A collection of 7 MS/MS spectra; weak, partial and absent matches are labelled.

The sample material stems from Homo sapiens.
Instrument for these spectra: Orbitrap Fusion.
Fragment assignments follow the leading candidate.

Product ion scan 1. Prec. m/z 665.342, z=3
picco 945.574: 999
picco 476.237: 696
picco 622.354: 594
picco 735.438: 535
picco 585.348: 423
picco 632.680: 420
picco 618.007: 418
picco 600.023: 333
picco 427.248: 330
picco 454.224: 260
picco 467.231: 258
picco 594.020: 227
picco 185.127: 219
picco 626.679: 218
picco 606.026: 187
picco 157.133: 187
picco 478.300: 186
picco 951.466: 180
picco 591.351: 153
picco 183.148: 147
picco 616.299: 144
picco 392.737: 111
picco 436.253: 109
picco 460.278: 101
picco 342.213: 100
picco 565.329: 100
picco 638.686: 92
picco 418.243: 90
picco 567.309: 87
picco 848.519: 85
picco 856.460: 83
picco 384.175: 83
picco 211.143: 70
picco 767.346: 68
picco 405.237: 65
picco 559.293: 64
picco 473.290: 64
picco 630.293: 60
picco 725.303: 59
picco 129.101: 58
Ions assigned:
478.300  y4
565.329  y5
622.354  y6
735.438  y7
848.519  y8
945.574  y9
473.290  y9 2+
185.127  b2
630.293  b10 2+
342.213  b6-H3PO4 2+
392.737  b7-H3PO4 2+
951.466  b8-H3PO4
476.237  b8-H3PO4 2+
856.460  b16-H3PO4 2+
157.133  a2
632.680  p-H3PO4 3+
183.148  int LP-CO
211.143  int LP
Shortlist:
* ALPR[Label:13C(6)15N(4)]R[Label:13C(6)15N(4)]S[Phospho]TS[Phospho]PIIGSPPVR[Label:13C(6)15N(4)]: 85%
* ALPR[Label:13C(6)15N(4)]R[Label:13C(6)15N(4)]ST[Phospho]S[Phospho]PIIGSPPVR[Label:13C(6)15N(4)]: 10%
The site of the modification is ambiguous.
Calculated mass: 1993.0054 Da
Bonds covered: 7 of 16
Organism: Homo sapiens

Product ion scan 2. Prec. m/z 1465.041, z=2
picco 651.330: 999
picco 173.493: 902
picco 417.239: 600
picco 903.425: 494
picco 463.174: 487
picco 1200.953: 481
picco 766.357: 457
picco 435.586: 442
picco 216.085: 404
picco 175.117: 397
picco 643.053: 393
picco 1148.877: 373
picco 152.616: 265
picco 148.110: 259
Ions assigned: -
Shortlist: no peptide assigned

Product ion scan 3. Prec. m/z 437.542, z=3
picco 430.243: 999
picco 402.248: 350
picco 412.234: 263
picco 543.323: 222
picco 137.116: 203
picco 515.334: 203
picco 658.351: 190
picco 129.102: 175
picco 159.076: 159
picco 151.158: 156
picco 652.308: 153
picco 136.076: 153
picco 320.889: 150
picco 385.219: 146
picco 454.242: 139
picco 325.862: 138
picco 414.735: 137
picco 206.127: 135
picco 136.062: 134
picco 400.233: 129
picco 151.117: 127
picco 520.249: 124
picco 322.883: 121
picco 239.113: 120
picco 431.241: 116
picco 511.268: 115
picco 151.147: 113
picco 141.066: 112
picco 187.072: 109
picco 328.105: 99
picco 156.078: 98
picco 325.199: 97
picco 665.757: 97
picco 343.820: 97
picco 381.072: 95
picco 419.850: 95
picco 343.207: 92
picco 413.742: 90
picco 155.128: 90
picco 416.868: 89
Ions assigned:
385.219  y3
343.207  b3
430.243  b4
543.323  b5
658.351  b6
129.102  y1-H2O
454.242  y4-H3PO4
325.199  b3-H2O
412.234  b4-H2O
402.248  a4
515.334  a5
431.241  b4 isotope
Shortlist:
* RVSSLDTS[Phospho]THK: 85%
* RVSSLDT[Phospho]STHK: 5%
The site of the modification is ambiguous.
Calculated mass: 1309.6027 Da
Bonds covered: 5 of 10
Organism: Homo sapiens

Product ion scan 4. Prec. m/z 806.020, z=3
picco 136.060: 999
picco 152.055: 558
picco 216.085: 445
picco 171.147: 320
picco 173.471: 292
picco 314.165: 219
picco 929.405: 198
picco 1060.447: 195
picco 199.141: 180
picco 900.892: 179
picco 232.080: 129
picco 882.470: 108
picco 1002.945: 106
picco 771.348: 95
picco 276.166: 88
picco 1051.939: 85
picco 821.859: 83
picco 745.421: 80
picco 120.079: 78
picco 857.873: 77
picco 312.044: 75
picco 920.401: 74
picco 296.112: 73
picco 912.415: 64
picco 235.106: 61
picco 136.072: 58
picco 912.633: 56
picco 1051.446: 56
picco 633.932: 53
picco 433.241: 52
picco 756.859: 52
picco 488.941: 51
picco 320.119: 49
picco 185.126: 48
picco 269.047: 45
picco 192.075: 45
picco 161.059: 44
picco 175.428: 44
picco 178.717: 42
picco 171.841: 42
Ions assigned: -
Shortlist: no peptide assigned

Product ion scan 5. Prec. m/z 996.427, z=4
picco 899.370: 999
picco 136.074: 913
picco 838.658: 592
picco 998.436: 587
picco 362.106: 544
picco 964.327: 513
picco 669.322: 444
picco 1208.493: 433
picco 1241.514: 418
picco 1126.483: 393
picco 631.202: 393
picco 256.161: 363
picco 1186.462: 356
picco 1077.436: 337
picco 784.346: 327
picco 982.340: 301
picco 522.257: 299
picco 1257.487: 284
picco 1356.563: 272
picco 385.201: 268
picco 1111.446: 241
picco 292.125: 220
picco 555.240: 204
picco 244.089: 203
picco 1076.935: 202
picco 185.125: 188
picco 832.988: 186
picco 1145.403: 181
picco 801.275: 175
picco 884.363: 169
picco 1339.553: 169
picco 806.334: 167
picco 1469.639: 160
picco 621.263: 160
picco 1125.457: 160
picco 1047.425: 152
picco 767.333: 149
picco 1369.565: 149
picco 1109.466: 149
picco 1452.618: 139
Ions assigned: -
Shortlist: unidentified

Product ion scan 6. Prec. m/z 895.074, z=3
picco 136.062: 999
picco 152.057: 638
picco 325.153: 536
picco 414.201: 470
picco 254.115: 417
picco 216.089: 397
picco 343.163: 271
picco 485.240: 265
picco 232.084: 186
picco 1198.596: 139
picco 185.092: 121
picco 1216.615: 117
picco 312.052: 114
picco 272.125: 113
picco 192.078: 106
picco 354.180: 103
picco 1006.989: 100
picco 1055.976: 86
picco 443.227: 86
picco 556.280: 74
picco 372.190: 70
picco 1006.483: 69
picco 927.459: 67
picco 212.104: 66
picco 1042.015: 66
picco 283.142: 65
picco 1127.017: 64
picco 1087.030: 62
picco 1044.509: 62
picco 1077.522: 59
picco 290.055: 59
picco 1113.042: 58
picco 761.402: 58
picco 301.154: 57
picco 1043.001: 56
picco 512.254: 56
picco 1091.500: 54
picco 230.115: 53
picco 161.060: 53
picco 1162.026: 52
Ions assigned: -
Shortlist: unassigned

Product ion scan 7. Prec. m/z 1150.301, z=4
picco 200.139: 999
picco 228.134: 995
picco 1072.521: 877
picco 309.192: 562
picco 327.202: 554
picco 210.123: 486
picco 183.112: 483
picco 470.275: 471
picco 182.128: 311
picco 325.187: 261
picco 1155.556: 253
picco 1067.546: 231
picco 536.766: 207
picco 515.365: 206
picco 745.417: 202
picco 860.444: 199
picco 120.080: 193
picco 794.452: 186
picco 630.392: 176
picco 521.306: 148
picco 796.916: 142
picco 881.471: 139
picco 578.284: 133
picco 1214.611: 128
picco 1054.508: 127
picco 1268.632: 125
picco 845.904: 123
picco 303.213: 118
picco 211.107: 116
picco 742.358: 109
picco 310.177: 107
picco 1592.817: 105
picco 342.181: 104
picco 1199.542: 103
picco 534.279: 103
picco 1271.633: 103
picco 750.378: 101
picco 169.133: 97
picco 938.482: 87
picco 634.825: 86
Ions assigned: -
Shortlist: unidentified